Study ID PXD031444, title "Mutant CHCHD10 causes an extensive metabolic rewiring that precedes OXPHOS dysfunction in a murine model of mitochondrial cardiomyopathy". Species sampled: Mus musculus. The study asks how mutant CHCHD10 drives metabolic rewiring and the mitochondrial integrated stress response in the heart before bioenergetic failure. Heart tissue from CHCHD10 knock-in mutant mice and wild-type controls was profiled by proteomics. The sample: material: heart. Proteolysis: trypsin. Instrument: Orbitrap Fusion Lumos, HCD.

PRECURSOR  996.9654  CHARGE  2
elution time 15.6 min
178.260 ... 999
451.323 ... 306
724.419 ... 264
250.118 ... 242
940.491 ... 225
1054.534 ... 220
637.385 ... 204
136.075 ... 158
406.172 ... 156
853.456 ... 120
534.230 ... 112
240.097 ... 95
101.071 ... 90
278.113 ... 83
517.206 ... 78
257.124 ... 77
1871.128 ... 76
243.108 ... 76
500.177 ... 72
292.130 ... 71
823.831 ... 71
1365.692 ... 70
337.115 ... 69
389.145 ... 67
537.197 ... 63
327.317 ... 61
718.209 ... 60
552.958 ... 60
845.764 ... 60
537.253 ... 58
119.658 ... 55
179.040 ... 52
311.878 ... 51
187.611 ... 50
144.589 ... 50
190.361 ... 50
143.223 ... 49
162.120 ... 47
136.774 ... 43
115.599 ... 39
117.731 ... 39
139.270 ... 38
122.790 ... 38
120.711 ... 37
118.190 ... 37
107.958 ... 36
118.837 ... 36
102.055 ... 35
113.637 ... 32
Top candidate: NYQQNYQNSESGEK(+304.21)
Est. probability: 0.99
Alternatives: none close
Mods: a TMTpro tag on K14
Molecular formula: C77[13C]7H126N22[15N]2O32
Calculated mass: 1991.9146 Da
Mass error: +0.8 ppm
Explained intensity: 50%
Taxon: Mus musculus
Neutral mass: 1991.916 Da
Annotation:
178.260 ... 999 <unassigned>
451.323 ... 306 <y1+>
724.419 ... 264 <y4+>
250.118 ... 242 <a2+>
940.491 ... 225 <y6+>
1054.534 ... 220 <y7+>
637.385 ... 204 <y3+>
136.075 ... 158 <Imm-Y>
406.172 ... 156 <b3+>
853.456 ... 120 <y5+>
534.230 ... 112 <b4+>
240.097 ... 95 <unassigned>
101.071 ... 90 <Imm-Q>
278.113 ... 83 <b2+>
517.206 ... 78 <b4-NH3+>
257.124 ... 77 <internal-QQ>
1871.128 ... 76 <unassigned>
243.108 ... 76 <internal-QN>
500.177 ... 72 <unassigned>
292.130 ... 71 <internal-YQ>
823.831 ... 71 <unassigned>
1365.692 ... 70 <unassigned>
337.115 ... 69 <unassigned>
389.145 ... 67 <b3-NH3+>
537.197 ... 63 <unassigned>
327.317 ... 61 <unassigned>
718.209 ... 60 <unassigned>
552.958 ... 60 <unassigned>
845.764 ... 60 <unassigned>
537.253 ... 58 <unassigned>
119.658 ... 55 <unassigned>
179.040 ... 52 <unassigned>
311.878 ... 51 <unassigned>
187.611 ... 50 <unassigned>
144.589 ... 50 <unassigned>
190.361 ... 50 <unassigned>
143.223 ... 49 <unassigned>
162.120 ... 47 <unassigned>
136.774 ... 43 <unassigned>
115.599 ... 39 <unassigned>
117.731 ... 39 <unassigned>
139.270 ... 38 <unassigned>
122.790 ... 38 <unassigned>
120.711 ... 37 <unassigned>
118.190 ... 37 <unassigned>
107.958 ... 36 <unassigned>
118.837 ... 36 <unassigned>
102.055 ... 35 <Imm-E>
113.637 ... 32 <unassigned>